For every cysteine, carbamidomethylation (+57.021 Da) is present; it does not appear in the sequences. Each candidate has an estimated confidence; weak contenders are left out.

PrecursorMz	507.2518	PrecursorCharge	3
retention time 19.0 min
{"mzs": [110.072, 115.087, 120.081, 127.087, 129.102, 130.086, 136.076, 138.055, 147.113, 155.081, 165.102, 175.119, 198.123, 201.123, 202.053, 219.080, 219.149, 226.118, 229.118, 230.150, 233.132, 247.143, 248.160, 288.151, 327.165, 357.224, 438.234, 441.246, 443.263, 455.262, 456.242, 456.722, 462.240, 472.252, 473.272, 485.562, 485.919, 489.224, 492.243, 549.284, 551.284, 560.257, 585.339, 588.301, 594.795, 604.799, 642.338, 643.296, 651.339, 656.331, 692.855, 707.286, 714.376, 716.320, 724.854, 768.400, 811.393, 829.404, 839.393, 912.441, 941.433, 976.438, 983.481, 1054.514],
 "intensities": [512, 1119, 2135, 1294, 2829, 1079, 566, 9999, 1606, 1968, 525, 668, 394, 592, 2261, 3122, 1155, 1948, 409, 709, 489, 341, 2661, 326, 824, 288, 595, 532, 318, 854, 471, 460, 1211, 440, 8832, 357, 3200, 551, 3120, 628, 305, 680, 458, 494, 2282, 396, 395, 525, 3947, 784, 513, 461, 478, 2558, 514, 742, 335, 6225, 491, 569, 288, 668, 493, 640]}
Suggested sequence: AM[Oxidation]ISRVEEDPQTK [99%]
Modified residues: oxidation on M2; Molecular formula: C62H106N18O24S; Intensity explained: 44%; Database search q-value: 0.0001; Precursor neutral mass: 1518.734 Da
Matched peaks:
y1-H2O: 129.102
y1-NH3: 130.086
y1: 147.113
b2-CH4SO: 155.081
b2: 219.080
y2-H2O: 230.150
y2: 248.160
b5++: 288.151
PQT internal: 327.165
ISR internal: 357.224
y4-H2O: 455.262
y4-NH3: 456.242
SRVE internal: 472.252
y4: 473.272
precursor-CH4SO+++: 485.919
y9++: 551.284
y5: 588.301
y10++: 594.795
y11-H2O++: 642.338
y11++: 651.339
y12-CH4SO++: 692.855
y12++: 724.854
b9-CH4SO: 983.481

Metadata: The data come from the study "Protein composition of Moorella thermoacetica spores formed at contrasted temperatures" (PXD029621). Taxonomy: Moorella thermoacetica ATCC 39073. Sample details: strain: ATCC 39073; material: spores; treatment: sporulation at 55 °C; medium: meat liver agar; extract: total spore protein extract. The digest was prepared with trypsin. Peptides were fragmented with HCD and the spectra were recorded on Exactive Plus.